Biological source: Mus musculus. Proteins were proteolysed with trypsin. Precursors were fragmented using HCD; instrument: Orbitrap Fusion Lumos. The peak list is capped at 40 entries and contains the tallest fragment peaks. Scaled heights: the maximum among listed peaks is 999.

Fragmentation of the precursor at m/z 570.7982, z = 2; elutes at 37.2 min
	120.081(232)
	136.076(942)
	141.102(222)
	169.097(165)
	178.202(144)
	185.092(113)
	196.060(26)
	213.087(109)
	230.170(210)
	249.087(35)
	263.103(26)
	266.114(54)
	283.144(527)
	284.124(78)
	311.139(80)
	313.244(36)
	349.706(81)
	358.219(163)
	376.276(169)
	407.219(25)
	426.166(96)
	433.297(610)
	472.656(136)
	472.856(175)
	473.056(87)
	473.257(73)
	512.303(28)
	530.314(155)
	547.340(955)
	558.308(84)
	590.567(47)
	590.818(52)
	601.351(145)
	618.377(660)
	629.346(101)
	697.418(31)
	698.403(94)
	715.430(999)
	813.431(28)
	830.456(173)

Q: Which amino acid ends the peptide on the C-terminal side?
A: Lysine, written K.

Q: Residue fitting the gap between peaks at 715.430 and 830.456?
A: The difference is 115.026, which corresponds to aspartate (D), residue mass 115.027.

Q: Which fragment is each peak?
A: 376.276 -> y1 +K[+229.1629], 433.297 -> y2 +G, 547.340 -> y3 +N, 618.377 -> y4 +A, 715.430 -> y5 +P, 358.219 -> y5 2+, 830.456 -> y6 +D, 311.139 -> b2 +YF, 426.166 -> b3 +D, 530.314 -> y3-NH3, 601.351 -> y4-NH3, 698.403 -> y5-NH3, 349.706 -> y5-NH3 2+, 813.431 -> y6-NH3, 407.219 -> y6-NH3 2+, 283.144 -> a2, 141.102 -> internal PA-CO, 169.097 -> internal PA, 185.092 -> internal DP-CO, 213.087 -> internal DP, 263.103 -> internal FD, 284.124 -> internal DPA, 120.081 -> immonium F, 136.076 -> immonium Y, 230.170 -> intact tag

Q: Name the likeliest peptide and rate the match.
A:
1. YFDPANGK[+229.1629]: 99%

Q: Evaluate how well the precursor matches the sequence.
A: Compared with the calculated m/z (570.7980), the error amounts to +0.4 ppm.

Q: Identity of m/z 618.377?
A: Ion y4 is the peak at m/z 618.377: the last 4 residues (ANGK), charge 1+.

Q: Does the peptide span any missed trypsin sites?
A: Count: 0.

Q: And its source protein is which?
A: Elongation factor 2 (Eef2, P58252), residues 265 to 272.